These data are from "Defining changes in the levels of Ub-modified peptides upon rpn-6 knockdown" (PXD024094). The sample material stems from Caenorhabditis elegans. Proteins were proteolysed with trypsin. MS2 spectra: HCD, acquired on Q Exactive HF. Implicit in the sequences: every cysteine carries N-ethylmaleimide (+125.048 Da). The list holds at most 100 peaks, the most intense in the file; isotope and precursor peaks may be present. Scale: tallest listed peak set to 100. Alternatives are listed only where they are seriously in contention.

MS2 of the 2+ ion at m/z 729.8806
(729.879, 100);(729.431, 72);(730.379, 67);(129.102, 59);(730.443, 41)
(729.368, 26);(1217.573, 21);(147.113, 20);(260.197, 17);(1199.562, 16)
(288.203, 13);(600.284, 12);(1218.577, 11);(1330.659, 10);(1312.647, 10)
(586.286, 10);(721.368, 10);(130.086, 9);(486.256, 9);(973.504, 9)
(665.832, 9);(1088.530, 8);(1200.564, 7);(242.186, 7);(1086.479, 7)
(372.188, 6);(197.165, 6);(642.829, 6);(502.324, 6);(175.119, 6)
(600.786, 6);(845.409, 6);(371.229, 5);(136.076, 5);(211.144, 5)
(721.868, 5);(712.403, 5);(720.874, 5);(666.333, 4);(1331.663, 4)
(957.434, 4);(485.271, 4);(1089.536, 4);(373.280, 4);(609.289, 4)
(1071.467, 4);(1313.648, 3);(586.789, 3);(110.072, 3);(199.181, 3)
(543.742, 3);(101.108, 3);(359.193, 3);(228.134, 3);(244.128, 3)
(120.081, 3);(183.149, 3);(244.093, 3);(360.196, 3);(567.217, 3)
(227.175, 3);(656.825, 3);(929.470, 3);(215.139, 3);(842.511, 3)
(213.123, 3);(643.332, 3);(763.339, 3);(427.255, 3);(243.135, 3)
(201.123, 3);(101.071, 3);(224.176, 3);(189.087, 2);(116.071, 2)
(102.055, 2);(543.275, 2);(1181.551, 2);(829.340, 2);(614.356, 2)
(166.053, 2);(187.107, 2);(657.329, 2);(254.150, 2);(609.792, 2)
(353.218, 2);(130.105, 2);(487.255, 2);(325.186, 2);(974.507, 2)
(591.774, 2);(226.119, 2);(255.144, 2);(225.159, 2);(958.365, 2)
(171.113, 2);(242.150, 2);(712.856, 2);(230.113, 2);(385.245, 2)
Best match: KIEDKCDEILK (confidence 99%)
Elemental formula: C63H107N15O22S | Calculated mass: 1457.7436 Da | Error: +2.1 ppm | Explained intensity: 64% | Cleavages seen: 9 of 10 | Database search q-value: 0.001 | Source protein: Heat shock protein hsp-1 (hsp-1, P09446) | Protein positions: 570-580 | Protein's organism: Caenorhabditis elegans | Observed mass: 1457.747 Da
Fragment ions: 729.879 is precursor^2; 730.379 is precursor^2 isotope; 129.102 is y1-18; 1217.573 is y9; 147.113 is y1; 260.197 is y2; 1199.562 is b9; 600.284 is b9^2; 1218.577 is y9 isotope; 1330.659 is y10; 1312.647 is b10; 721.368 is precursor-17^2; 130.086 is y1-17; 486.256 is b4; 973.504 is y7; 665.832 is y10^2; 1088.530 is y8; 1200.564 is b9 isotope; 242.186 is b2; 1086.479 is b8; 502.324 is y4; 600.786 is b9^2 isotope; 845.409 is y6; 371.229 is b3; 721.868 is precursor-17^2 isotope; 720.874 is precursor-18^2; 666.333 is y10^2 isotope; 1331.663 is y10 isotope; 957.434 is b7; 1089.536 is y8 isotope; 373.280 is y3; 609.289 is y9^2; 1313.648 is b10 isotope; 199.181 is int(IL-28); 543.742 is b8^2; 101.108 is a1; 244.128 is int(DK); 227.175 is int(IL); 656.825 is b10^2; 215.139 is int(IE-28); 243.135 is int(IE); 224.176 is b2-18; 102.055 is immonium E; 1181.551 is b9-18; 614.356 is b5; 657.329 is b10^2 isotope; 609.792 is y9^2 isotope; 353.218 is b3-18; 130.105 is y1-18 isotope; 487.255 is b4 isotope; 974.507 is y7 isotope; 591.774 is b9-17^2; 225.159 is b2-17